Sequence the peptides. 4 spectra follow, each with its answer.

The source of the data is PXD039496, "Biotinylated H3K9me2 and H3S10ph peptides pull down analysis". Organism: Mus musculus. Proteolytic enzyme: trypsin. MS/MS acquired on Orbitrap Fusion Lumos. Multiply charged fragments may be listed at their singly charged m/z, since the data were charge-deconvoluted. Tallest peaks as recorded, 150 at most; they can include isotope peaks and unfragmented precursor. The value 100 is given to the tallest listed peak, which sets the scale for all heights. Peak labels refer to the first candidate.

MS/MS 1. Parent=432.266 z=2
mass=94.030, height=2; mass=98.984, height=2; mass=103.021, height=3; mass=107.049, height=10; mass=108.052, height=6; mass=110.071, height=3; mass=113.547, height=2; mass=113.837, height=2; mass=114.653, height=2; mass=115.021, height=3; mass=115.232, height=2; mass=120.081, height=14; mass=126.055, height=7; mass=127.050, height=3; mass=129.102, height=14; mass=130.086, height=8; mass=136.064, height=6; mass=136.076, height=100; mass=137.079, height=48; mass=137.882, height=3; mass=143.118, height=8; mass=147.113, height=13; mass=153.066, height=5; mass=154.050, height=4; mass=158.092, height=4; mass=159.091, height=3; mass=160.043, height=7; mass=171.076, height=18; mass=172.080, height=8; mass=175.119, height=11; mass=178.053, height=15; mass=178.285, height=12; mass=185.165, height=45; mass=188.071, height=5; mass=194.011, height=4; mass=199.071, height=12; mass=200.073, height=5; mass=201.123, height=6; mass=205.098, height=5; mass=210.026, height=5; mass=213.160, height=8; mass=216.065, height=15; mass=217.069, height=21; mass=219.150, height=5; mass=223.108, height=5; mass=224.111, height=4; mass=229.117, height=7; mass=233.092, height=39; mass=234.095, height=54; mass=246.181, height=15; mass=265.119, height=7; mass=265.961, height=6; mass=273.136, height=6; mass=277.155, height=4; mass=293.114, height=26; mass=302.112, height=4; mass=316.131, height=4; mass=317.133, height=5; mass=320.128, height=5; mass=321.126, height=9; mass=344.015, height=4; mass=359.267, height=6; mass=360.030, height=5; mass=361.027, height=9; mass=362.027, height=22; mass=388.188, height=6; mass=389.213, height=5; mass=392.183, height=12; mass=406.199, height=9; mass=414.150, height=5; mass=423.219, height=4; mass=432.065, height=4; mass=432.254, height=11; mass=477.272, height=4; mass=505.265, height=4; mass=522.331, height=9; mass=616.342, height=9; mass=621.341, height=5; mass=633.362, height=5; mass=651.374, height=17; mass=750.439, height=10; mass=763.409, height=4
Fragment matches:
y1 147.113
y2 246.181
y3 359.267
y4 522.331
y5 651.374
y6 750.439
b2 213.160
b4 505.265
y1-18 129.102
y1-17 130.086
y5-18 633.362
a2 185.165
a4 477.272
internal EYI-18 388.188
internal VEY 392.183
internal EYI 406.199
Imm-Y 136.076
Peptide: LVEYIVK (0.99)
Calculated mass: 862.5164 Da
Measured neutral mass: 862.517 Da

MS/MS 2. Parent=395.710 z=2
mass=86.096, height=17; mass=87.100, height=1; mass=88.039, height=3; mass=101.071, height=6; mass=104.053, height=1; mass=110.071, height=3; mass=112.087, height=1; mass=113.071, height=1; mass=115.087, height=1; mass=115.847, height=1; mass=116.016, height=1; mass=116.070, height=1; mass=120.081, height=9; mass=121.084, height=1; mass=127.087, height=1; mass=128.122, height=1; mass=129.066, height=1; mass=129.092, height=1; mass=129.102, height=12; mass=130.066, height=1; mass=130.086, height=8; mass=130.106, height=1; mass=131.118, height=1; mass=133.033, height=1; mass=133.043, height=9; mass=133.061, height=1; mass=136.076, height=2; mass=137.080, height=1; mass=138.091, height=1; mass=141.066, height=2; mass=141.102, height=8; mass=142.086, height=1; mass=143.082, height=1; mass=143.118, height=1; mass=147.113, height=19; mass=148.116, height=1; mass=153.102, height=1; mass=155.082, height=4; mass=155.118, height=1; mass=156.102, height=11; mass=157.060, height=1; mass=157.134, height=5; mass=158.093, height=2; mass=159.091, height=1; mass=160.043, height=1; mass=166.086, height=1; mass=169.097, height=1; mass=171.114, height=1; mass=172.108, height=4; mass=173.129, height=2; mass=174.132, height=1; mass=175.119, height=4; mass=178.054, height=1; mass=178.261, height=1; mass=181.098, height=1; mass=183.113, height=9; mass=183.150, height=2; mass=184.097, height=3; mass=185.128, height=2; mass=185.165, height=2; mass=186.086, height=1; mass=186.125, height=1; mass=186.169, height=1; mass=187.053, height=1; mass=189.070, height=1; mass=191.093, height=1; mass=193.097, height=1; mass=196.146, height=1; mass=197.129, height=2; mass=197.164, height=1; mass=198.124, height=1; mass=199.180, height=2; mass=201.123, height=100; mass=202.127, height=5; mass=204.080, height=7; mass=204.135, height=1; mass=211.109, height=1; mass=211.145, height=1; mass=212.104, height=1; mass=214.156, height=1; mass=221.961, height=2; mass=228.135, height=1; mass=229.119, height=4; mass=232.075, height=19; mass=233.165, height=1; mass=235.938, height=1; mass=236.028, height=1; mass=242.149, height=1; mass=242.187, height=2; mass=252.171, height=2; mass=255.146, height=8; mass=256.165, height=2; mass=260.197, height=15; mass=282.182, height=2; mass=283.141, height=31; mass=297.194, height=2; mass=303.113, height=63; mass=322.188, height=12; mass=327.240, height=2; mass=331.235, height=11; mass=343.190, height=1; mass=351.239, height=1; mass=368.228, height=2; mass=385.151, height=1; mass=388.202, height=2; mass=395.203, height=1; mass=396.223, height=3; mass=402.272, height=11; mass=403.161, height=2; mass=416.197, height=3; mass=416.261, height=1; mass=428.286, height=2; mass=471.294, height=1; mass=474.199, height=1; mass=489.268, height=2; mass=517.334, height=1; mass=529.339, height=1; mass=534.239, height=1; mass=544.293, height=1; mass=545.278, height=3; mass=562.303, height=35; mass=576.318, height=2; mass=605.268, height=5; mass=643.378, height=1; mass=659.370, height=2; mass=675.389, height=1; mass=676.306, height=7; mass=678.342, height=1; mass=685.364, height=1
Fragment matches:
y1 147.113
y2 260.197
y3 331.235
y4 402.272
y5 562.303
y6 675.389
b2 229.119
y1-18 129.102
y1-17 130.086
y2-18 242.187
y5-17 545.278
b2-18 211.109
a1 88.039
a2 201.123
internal AA-28 115.087
internal AA 143.082
internal AL-28 157.134
internal AL 185.128
internal C(+57.02)A-28 204.080
internal C(+57.02)A 232.075
internal AAL 256.165
internal C(+57.02)AA 303.113
internal IC(+57.02)AA 416.197
Imm-L/I 86.096
Imm-C(cam) 133.043
Imm-L/I 13C 87.100
y1-18 13C 130.106
y1 13C 148.116
a2 13C 202.127
Peptide: DIC(+57.02)AALK (0.99)
Calculated mass: 789.4055 Da
Measured neutral mass: 789.405 Da

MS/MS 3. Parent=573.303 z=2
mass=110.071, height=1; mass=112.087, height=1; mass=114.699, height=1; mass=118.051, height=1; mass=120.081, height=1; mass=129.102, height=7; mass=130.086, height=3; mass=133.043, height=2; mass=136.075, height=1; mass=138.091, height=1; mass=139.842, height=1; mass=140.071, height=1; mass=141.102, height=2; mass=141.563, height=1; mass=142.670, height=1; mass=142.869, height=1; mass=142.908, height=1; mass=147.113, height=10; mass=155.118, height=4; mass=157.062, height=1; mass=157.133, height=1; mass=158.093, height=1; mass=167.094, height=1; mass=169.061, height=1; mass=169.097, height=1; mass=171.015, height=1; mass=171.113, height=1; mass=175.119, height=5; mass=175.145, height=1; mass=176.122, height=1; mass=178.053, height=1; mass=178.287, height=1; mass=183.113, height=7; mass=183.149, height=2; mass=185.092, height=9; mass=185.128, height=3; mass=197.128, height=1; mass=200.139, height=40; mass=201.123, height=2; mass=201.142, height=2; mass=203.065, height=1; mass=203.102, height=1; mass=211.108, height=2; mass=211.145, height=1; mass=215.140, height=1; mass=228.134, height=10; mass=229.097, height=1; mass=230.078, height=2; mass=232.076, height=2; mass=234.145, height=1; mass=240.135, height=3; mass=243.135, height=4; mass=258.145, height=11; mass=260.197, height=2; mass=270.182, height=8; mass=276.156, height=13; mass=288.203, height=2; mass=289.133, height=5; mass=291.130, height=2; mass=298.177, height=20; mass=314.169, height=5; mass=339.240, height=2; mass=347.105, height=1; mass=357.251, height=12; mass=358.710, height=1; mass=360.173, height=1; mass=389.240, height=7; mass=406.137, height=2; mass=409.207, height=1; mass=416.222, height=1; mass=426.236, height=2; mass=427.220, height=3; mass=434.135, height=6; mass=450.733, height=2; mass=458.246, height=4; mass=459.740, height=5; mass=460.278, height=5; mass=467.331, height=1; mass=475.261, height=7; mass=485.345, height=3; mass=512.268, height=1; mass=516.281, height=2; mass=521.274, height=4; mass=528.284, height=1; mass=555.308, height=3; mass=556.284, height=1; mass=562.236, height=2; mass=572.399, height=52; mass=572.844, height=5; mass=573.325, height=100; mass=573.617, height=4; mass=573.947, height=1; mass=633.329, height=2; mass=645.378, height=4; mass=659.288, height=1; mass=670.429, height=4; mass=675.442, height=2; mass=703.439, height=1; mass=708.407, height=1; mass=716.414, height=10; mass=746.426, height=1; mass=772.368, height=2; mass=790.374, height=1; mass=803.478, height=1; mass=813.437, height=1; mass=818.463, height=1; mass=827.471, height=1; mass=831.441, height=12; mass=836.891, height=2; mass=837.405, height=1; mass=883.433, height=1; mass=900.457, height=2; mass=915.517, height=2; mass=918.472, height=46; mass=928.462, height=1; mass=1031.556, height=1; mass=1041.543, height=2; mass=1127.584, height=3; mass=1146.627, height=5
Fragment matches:
y1 147.113
y2 260.197
y3 357.251
y4 485.345
y5 645.378
y6 716.414
y6^2 358.710
y7 831.441
y7^2 416.222
y8 918.472
y8^2 459.740
y9 1031.556
y9^2 516.281
b2 228.134
y1-18 129.102
y1-17 130.086
y3-18 339.240
y4-18 467.331
y7-18 813.437
y8-18 900.457
y8-18^2 450.733
b2-17 211.108
a2 200.139
internal LS-18 183.113
internal PL-28 183.149
internal LS 201.123
internal SD 203.065
internal PL 211.145
internal AC(+57.02) 232.076
internal C(+57.02)K 289.133
internal DAC(+57.02) 347.105
internal AC(+57.02)K 360.173
internal SDAC(+57.02) 434.135
Imm-C(cam) 133.043
a2 13C 201.142
Peptide: NLSDAC(+57.02)KPLK (0.99)
Calculated mass: 1144.5910 Da
Measured neutral mass: 1144.591 Da

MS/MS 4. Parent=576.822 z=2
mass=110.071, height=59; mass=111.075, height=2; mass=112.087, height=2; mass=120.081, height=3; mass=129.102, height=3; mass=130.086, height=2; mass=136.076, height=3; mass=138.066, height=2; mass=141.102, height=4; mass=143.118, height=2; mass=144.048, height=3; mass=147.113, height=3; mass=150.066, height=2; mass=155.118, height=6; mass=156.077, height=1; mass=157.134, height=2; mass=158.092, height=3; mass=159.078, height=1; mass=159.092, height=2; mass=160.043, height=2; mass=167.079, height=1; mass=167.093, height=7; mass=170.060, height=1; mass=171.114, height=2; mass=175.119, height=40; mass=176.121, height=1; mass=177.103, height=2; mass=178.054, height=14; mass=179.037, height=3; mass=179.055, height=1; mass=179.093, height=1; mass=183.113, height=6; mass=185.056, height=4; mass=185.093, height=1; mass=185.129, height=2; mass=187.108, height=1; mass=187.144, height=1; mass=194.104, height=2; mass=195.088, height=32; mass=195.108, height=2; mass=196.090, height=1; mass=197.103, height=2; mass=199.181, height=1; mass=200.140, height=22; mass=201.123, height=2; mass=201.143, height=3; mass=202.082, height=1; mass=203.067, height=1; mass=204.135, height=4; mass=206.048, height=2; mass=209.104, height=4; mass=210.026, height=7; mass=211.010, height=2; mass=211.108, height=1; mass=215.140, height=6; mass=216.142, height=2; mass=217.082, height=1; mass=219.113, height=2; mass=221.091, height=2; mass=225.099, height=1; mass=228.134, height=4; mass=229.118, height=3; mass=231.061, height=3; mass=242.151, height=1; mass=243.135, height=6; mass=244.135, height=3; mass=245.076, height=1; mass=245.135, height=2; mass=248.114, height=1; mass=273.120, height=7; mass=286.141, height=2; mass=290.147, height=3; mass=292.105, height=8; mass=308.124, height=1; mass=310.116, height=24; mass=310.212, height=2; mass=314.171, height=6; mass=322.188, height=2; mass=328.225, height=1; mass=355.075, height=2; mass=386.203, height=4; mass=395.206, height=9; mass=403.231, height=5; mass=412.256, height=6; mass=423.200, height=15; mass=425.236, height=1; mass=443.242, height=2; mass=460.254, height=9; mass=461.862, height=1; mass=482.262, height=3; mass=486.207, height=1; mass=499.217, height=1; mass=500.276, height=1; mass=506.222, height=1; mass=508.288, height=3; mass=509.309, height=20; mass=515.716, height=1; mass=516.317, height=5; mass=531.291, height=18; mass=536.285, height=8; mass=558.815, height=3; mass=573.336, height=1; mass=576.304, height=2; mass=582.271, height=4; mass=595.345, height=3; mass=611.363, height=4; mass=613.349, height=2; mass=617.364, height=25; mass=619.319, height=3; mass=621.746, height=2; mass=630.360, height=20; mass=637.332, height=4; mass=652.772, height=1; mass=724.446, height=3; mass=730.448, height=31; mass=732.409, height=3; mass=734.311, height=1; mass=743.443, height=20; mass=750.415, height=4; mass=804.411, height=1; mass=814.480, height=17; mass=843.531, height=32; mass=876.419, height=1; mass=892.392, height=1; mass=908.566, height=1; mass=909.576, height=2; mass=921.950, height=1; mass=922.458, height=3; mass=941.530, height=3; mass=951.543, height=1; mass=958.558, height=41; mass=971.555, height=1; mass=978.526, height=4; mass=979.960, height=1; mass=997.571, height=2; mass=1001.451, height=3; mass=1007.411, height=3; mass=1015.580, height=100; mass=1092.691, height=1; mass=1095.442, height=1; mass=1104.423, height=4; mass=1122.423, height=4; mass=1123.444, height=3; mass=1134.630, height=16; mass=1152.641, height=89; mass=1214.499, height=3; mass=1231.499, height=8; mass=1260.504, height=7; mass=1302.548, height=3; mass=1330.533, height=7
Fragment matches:
y1 175.119
y2 290.147
y3 403.231
y4 516.317
y5 617.364
y6 730.448
y7 843.531
y8 958.558
y9 1015.580
b2 195.088
b3 310.116
b4 423.200
b5 536.285
b6 637.332
b7 750.415
b9 978.526
y1-17 158.092
y2-17 273.120
y3-17 386.203
y8-17 941.530
y9-18 997.571
b3-18 292.105
b6-18 619.319
b7-18 732.409
a2 167.093
a4 395.206
a5 508.288
precursor 1152.641
internal IT-28 187.144
internal DI-28 201.123
internal IT 215.140
internal DI 229.118
internal GDI 286.141
internal IIT-18 310.212
internal IIT 328.225
Imm-H 110.071
Imm-R-17 112.087
Imm-H 13C 111.075
y1 13C 176.121
b2 13C 196.090
internal IT 13C 216.142
Peptide: HGDIITIIDR (0.99)
Calculated mass: 1151.6299 Da
Measured neutral mass: 1151.629 Da